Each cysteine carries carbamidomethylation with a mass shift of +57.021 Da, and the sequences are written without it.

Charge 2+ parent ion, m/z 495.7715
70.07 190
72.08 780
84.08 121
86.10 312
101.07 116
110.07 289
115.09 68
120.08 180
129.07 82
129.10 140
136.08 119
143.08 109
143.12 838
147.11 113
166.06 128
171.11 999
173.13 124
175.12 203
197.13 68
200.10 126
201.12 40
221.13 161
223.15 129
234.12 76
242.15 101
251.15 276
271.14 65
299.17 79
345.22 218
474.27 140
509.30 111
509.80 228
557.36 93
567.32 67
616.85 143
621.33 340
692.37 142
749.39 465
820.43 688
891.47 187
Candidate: VAAGAFQ(deam)GLR (99%)
Formula: C44H71N13O13 | Precursor error: -1.0 ppm | Protein match: Leucine-rich alpha-2-glycoprotein (LRG1, P02750) | Location: 251-260 | Organism: Homo sapiens
Fragment assignments: b2 171.11, a2 143.12, V immonium 72.08, y8 820.43, y7 749.39, y5 621.33, L/I immonium 86.10, y3 345.22, y1 175.12, y9 891.47, F immonium 120.08, y6 692.37, y4 474.27, int. AAG 200.10, int. AG-CO 101.07, int. AA 143.08, b3 242.15, int. AG 129.07, b4 299.17, int. AA-CO 115.09, int. AAGA 271.14

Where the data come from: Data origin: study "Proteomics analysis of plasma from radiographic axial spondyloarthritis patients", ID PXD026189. The sample was taken from Homo sapiens. Plasma proteomics of biologic-naive axial spondyloarthritis patients before and during treatment with the TNF inhibitor adalimumab, sampled at baseline, day 3-5, week 2 and week 14. Patients were classified as responders or non-responders by ASAS20 at week 14 to find markers of treatment effect and response. Conditions of this sample: material: depleted plasma; treatment: adalimumab; clinical group: axial spondyloarthritis, non-responder. Proteins were subjected to digestion with trypsin. MS/MS acquired on Q Exactive HF.